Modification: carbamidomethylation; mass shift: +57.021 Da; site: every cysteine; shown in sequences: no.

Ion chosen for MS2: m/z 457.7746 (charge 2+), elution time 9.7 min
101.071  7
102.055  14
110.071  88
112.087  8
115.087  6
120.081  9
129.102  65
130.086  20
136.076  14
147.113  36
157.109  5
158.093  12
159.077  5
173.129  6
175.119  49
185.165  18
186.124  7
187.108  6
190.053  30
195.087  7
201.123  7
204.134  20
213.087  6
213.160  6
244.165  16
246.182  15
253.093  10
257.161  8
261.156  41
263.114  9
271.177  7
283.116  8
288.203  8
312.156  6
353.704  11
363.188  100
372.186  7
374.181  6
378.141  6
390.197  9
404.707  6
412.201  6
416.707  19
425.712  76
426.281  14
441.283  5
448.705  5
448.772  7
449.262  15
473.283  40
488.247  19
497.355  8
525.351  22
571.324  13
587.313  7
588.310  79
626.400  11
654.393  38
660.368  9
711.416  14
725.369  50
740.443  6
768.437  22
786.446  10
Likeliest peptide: RGVIVEGGK (high, 99%)
Modifications: none | Monoisotopic mass: 913.5345 Da | Precursor error: +0.1 ppm | Intensity explained: 32% | Bond coverage: 5 of 8 | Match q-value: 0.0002 | Measured neutral mass: 913.535 Da | Order taken from the database: R1-I4
Assignments:
101.071  7 "unassigned"
102.055  14 "immonium E"
110.071  88 "unassigned"
112.087  8 "immonium R-NH3"
115.087  6 "unassigned"
120.081  9 "unassigned"
129.102  65 "y1-H2O"
130.086  20 "y1-NH3"
136.076  14 "unassigned"
147.113  36 "y1"
157.109  5 "unassigned"
158.093  12 "unassigned"
159.077  5 "unassigned"
173.129  6 "unassigned"
175.119  49 "unassigned"
185.165  18 "unassigned"
186.124  7 "y2-H2O"
187.108  6 "y2-NH3"
190.053  30 "unassigned"
195.087  7 "unassigned"
201.123  7 "unassigned"
204.134  20 "y2"
213.087  6 "unassigned"
213.160  6 "unassigned"
244.165  16 "unassigned"
246.182  15 "unassigned"
253.093  10 "unassigned"
257.161  8 "unassigned"
261.156  41 "y3"
263.114  9 "unassigned"
271.177  7 "unassigned"
283.116  8 "unassigned"
288.203  8 "unassigned"
312.156  6 "unassigned"
353.704  11 "unassigned"
363.188  100 "unassigned"
372.186  7 "y4-H2O"
374.181  6 "unassigned"
378.141  6 "unassigned"
390.197  9 "y4"
404.707  6 "unassigned"
412.201  6 "unassigned"
416.707  19 "unassigned"
425.712  76 "unassigned"
426.281  14 "b4"
441.283  5 "unassigned"
448.705  5 "unassigned"
448.772  7 "precursor-H2O++"
449.262  15 "precursor-NH3++"
473.283  40 "unassigned"
488.247  19 "unassigned"
497.355  8 "a5"
525.351  22 "b5"
571.324  13 "unassigned"
587.313  7 "unassigned"
588.310  79 "unassigned"
626.400  11 "a6"
654.393  38 "b6"
660.368  9 "unassigned"
711.416  14 "b7"
725.369  50 "unassigned"
740.443  6 "a8"
768.437  22 "b8"
786.446  10 "unassigned"

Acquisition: Proteins were subjected to digestion with trypsin. Which instrument and fragmentation? Orbitrap Exploris 480 and HCD.